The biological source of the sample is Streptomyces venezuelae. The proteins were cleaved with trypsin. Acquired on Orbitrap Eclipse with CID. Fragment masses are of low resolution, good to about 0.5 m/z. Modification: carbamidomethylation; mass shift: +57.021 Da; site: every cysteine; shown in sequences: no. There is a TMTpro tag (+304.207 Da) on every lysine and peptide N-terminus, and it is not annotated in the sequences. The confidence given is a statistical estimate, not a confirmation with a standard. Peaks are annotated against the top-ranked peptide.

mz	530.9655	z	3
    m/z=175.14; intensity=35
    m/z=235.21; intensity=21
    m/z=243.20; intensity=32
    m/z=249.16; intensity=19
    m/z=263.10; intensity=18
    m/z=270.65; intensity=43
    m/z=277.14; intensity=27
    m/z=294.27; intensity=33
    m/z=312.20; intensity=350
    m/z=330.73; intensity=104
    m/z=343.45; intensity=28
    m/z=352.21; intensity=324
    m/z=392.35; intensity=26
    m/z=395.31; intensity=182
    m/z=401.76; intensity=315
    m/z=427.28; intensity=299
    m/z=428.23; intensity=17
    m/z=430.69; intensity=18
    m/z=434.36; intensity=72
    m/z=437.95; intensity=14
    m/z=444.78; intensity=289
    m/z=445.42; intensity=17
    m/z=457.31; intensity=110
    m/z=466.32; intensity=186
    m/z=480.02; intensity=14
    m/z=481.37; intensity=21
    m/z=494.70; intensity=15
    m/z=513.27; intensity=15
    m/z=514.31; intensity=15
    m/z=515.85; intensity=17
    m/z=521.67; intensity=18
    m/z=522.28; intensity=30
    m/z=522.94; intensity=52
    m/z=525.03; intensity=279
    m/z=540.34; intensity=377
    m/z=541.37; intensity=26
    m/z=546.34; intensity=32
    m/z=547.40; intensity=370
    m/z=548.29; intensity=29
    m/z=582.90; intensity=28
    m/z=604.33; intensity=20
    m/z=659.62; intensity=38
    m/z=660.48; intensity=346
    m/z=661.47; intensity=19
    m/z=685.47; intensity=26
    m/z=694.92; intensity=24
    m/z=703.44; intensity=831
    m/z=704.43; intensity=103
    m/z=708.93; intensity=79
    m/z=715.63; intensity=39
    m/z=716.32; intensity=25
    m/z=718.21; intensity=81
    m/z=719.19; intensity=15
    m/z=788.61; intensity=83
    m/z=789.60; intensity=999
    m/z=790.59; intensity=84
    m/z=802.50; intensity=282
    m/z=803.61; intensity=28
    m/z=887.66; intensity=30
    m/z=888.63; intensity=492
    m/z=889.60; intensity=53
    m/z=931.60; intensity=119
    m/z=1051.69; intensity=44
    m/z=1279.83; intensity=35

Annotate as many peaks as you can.
- 175.14: y1
- 312.20: y2
- 427.28: y3
- 540.34: y4
- 270.65: y4²⁺
- 703.44: y5
- 352.21: y5²⁺
- 235.21: y5³⁺
- 802.50: y6
- 401.76: y6²⁺
- 931.60: y7
- 466.32: y7²⁺
- 522.94: y8²⁺
- 434.36: b1
- 547.40: b2
- 660.48: b3
- 330.73: b3²⁺
- 789.60: b4
- 395.31: b4²⁺
- 888.63: b5
- 444.78: b5²⁺
- 1051.69: b6
- 582.90: b7²⁺
- 1279.83: b8
- 708.93: b9²⁺
- 294.27: y2-H2O
- 522.28: y4-H2O
- 685.47: y5-H2O
- 457.31: y7-H2O²⁺
- 525.03: parent-H2O³⁺
- 428.23: y3 13C
- 541.37: y4 13C
- 548.29: b2 13C
- 661.47: b3 13C
- 704.43: y5 13C
- 790.59: b4 13C
- 803.61: y6 13C
- 889.60: b5 13C

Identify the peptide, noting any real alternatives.
ELLEVYLDHR
Probability correct: 99%

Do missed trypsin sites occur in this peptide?
The peptide contains none.

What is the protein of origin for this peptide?
DNA topoisomerase (ATP-hydrolyzing) (DEJ46_10085, A0A5P2ARB3), residues 361 to 370 (other genes whose proteins hold it: 5).

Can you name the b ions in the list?
b1, b2, b3, b4, b5, b6, b7, b8 and b9.